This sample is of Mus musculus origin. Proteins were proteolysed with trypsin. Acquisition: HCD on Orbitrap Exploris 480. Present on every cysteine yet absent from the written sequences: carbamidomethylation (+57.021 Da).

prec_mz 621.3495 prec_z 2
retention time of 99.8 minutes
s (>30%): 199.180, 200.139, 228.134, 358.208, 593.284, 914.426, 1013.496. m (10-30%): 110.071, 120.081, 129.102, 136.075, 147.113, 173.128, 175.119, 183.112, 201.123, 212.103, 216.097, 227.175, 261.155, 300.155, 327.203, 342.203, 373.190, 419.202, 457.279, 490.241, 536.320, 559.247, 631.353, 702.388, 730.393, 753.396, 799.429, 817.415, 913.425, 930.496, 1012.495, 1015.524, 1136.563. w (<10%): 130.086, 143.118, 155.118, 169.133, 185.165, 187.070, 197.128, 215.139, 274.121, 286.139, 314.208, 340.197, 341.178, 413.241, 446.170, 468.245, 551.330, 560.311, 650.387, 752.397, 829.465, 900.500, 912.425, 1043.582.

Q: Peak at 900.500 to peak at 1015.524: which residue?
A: A residue mass of 115.027, that of aspartate (D), matches the observed gap of 115.024.

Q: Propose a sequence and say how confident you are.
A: LLDAVCLVPNK [99%]

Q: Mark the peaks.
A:
y1-H2O	129.102
y1-NH3	130.086
y1	147.113
a2	199.180
b2	227.175
y2	261.155
internal DAV	286.139
internal LDA	300.155
a3	314.208
y3-H2O	340.197
y3-NH3	341.178
b3	342.203
y3	358.208
internal VCL	373.190
b4	413.241
internal DAVC	446.170
y4	457.279
y6	730.393
y7	829.465
y8	900.500
y9	1015.524
Likely co-fragmented peptide: NLVCTDLFTR, charge 2, m/z 619.82; its peaks: y1 175.119, b2 228.134, b3 327.203, y4 536.320, y6 752.397, y7 912.425